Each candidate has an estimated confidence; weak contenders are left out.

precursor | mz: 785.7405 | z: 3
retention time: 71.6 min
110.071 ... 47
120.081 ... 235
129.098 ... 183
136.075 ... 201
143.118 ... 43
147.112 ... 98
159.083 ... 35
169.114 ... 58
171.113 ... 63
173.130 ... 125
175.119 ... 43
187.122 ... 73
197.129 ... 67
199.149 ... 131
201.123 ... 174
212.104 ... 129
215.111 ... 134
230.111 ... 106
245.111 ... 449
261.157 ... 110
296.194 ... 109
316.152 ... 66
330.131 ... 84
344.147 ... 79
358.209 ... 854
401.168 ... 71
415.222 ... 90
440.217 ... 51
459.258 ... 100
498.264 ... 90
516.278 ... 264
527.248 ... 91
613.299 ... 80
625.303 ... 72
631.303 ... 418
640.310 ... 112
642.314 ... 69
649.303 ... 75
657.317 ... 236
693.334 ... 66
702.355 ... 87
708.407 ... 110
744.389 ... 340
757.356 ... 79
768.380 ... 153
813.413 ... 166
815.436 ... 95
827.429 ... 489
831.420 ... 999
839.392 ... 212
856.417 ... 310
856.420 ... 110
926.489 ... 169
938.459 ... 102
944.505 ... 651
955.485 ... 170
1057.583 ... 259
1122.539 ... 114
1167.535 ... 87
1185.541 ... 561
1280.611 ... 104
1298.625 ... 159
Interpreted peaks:
143.12: internal AV-CO
147.11: y1+
171.11: internal AV
173.13: internal VT-CO
201.12: internal VT
212.10: internal PN
261.16: y2+
316.15: y6++
330.13: internal VDD
344.15: internal DDL
358.21: y3+
401.17: internal AVDD
415.22: b4+
459.26: y4+
498.26: y5-H2O+
516.28: y5+
613.30: y6-H2O+
631.30: y6+
657.32: b6+
744.39: y7+
813.41: y8-H2O+
831.42: y8+
839.39: b8-NH3+
856.42: b8+
926.49: y9-H2O+
938.46: b9-NH3+
944.51: y9+
955.49: b9+
1057.58: y10+
1167.54: b11-H2O+
1185.54: b11+
1280.61: b12-H2O+
1298.63: b12+
Shortlist:
1. VDVTNQQAVDDLLLSLDGTPNK (0.99)
Mods: none
Chemical formula: C100H167N27O38
Precursor error: +1.3 ppm
Explained intensity: 67%
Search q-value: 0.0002

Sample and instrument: Enzyme used for proteolysis: trypsin.